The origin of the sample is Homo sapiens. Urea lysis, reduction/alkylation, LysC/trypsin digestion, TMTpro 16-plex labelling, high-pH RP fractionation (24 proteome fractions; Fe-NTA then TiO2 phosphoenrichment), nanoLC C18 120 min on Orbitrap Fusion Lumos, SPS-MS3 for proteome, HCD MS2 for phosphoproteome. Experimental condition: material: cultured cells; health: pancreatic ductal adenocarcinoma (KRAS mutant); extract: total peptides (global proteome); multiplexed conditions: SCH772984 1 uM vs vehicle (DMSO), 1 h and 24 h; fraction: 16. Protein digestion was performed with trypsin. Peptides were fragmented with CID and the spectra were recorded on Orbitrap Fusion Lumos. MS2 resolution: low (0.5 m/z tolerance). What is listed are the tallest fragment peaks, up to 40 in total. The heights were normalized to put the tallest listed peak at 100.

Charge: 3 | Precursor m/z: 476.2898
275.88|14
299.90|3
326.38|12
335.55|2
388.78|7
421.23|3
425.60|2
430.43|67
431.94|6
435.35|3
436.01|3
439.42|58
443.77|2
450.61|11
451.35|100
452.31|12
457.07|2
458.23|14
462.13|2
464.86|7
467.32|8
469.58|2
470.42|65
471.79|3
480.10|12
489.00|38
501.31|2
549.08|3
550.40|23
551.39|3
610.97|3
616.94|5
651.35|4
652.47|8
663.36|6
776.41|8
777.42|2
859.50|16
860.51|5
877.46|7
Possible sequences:
#1 [TMTpro]-GWDLTVK[TMTpro] (0.95)
PTMs: a TMTpro tag on the N-terminus and a TMTpro tag on K7; Molecular formula: C54[13C]14H109N11[15N]4O17; Theoretical neutral mass: 1425.8477 Da; Error: -0.1 ppm; Explained intensity: 81%; Backbone bonds with an ion: 4 of 6; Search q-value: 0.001; Residues the ladder does not order: G1-D3
Peak annotations: 451.35 y1; 550.40 y2; 275.88 y2 2+; 651.35 y3; 326.38 y3 2+; 663.36 b3; 776.41 b4; 388.78 b4 2+; 877.46 b5; 439.42 b5 2+; 489.00 b6 2+; 859.50 b5-H2O; 430.43 b5-H2O 2+; 470.42 p-H2O 3+; 452.31 y1 M+1; 551.39 y2 M+1; 777.42 b4 M+1; 860.51 b5-H2O M+1